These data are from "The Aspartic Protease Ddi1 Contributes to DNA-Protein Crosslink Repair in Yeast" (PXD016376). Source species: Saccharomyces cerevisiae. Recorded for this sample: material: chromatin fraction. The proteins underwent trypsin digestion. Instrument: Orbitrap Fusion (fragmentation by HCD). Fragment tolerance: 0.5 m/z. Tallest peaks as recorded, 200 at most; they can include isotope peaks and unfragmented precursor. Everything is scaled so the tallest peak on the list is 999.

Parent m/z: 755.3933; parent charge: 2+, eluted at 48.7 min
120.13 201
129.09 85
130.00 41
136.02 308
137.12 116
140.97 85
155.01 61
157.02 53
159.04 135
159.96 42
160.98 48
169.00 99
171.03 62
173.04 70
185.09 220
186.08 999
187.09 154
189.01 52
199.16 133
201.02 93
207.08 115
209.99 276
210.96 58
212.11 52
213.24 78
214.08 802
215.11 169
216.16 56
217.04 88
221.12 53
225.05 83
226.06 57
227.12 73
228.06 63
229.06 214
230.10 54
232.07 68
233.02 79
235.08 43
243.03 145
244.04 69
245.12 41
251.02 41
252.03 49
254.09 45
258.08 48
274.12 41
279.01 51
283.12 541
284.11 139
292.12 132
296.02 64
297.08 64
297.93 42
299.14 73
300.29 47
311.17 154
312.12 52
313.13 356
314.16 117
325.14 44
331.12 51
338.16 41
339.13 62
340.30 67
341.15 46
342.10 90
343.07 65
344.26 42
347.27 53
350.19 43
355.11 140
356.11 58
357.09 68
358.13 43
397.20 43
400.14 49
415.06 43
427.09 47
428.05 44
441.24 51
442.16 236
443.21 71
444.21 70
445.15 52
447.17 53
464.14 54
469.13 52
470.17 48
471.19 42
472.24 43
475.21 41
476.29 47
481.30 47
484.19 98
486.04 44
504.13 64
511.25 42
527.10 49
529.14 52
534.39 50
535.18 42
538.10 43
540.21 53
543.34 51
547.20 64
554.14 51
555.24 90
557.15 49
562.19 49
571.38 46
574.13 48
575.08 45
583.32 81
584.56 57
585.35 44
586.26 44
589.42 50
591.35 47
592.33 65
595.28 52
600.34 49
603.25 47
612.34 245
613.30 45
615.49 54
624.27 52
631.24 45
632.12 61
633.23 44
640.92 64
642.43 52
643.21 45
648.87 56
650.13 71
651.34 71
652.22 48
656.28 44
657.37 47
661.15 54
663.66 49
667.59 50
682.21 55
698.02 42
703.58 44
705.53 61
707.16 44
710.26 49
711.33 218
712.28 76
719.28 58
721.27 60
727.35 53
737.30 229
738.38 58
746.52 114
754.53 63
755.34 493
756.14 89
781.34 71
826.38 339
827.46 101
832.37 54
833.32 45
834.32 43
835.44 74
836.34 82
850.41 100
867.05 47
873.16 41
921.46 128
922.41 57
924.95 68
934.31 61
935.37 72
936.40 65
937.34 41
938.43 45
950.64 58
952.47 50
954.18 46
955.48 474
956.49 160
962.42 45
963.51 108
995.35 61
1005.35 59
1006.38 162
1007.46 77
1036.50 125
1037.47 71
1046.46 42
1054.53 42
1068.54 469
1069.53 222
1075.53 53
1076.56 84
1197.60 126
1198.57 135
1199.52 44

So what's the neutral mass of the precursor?
1508.772 Da, from (m/z − 1.00728) × 2.

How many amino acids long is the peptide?
A total of 13 residues.

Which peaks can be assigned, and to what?
185.09 y1
284.11 y2
355.11 y3
484.19 y4
612.34 y5
711.33 y6
826.38 y7
955.48 y8
1068.54 y9
1197.60 y10
214.08 b2
313.13 b3
442.16 b4
555.24 b5
338.16 y3-NH3
595.28 y5-NH3
781.34 b7-H2O
186.08 a2
1198.57 a11
746.52 precursor-H2O²⁺
443.21 b4+i
613.30 y5+i
712.28 y6+i
827.46 y7+i
956.49 y8+i
1069.53 y9+i

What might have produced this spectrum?
* NVVELEDVQEAVR(+10.01) (prob. 0.99)

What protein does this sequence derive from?
DNA replication licensing factor MCM4 (MCM4, P30665), residues 815 to 827.

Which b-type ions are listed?
b2, b3, b4 and b5.